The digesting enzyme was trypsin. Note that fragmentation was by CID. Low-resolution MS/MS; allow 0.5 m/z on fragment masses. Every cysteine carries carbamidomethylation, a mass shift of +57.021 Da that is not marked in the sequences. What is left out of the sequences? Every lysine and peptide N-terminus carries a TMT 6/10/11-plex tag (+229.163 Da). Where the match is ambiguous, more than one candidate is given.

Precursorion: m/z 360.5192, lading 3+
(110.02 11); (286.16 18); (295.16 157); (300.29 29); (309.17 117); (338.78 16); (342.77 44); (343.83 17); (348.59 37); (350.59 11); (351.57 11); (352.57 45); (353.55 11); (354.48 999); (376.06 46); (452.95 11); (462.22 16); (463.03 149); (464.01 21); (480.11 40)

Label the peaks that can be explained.
309.17: b3^2+, 352.57: b4^2+, 354.48: precursor-H2O^3+, 376.06: y3, 463.03: y4, 464.01: y4 isotope, 480.11: b2

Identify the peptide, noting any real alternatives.
YSHSNSR
Probability correct: 0.99

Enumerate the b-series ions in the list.
b2, b3 and b4.

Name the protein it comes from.
Elongator complex protein 1 (Elp1, Q7TT37), residues 1183 to 1189.

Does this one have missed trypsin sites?
No site was missed.

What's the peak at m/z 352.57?
The m/z 352.57 peak is b4^2+, meaning the first 4 residues (YSHS), charge 2+.